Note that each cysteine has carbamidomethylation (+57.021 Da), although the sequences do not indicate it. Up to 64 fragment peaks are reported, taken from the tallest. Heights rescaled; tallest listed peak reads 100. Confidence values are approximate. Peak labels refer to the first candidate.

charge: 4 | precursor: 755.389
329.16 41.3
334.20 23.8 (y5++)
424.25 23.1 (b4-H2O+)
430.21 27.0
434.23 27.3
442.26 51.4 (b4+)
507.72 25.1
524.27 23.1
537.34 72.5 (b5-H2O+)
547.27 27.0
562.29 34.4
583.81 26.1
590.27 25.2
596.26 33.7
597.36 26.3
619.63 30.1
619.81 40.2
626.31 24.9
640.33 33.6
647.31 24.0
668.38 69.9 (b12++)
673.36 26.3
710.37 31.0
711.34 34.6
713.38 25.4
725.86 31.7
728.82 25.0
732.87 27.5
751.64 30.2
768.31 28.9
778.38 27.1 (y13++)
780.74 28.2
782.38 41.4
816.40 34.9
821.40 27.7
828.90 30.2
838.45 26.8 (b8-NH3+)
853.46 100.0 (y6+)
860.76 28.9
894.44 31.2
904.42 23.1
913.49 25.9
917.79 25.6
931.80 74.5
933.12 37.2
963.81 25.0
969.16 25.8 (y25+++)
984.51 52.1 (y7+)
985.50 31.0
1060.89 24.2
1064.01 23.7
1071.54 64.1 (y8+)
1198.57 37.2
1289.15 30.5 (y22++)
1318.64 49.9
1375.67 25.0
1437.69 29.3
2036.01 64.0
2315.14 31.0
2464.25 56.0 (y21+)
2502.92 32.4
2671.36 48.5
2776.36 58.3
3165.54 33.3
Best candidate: IINTLATQEHTLQVGAQESMWEILHR
ID confidence: highly likely
Chemical formula: C132H212N38O41S; Calculated mass: 3017.5393 Da; Share of listed intensity explained: 27%; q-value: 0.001; Species: Mus musculus; Measured neutral mass: 3017.527 Da

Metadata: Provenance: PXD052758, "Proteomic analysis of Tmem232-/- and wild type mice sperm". Origin (species): Mus musculus. Sample details: material: sperm from caudal epididymis; time: 8 weeks old; multiplexed genotypes: Tmem232 knockout and wild type. The protease here was trypsin. Instrument: timsTOF Pro. Peaks come from MaxQuant's processed lists, in which most multiply charged fragments are given as 1+.